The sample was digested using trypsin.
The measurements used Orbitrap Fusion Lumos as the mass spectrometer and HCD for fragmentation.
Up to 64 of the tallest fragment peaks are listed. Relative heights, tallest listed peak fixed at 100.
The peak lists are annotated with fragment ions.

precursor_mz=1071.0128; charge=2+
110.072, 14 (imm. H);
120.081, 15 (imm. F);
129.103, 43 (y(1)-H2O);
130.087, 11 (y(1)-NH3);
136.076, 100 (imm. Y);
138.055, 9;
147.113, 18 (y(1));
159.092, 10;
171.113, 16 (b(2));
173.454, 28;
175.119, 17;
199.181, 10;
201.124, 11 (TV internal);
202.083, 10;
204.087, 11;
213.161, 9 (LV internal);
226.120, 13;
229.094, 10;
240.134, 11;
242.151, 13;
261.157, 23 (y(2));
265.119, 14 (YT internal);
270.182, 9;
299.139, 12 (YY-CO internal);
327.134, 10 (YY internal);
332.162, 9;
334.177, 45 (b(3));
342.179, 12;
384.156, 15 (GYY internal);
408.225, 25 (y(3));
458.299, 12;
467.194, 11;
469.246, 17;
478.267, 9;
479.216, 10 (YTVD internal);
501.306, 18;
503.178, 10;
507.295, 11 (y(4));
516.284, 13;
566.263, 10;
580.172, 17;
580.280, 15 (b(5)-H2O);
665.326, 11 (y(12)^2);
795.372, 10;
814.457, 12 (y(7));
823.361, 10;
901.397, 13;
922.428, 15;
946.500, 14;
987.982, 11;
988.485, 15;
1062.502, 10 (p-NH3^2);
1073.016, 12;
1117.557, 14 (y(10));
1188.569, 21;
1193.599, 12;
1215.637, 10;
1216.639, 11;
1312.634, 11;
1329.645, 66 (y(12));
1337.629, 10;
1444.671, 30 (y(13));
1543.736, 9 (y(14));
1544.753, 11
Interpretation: LGYYTVDPDSSEGHLVFNK 99%
Modified residues: none
Monoisotopic mass: 2140.0113 Da
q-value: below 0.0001
Stretches of unproven order: L1-G2, Y4-T5, P8-D9, S10-E12, G13-L15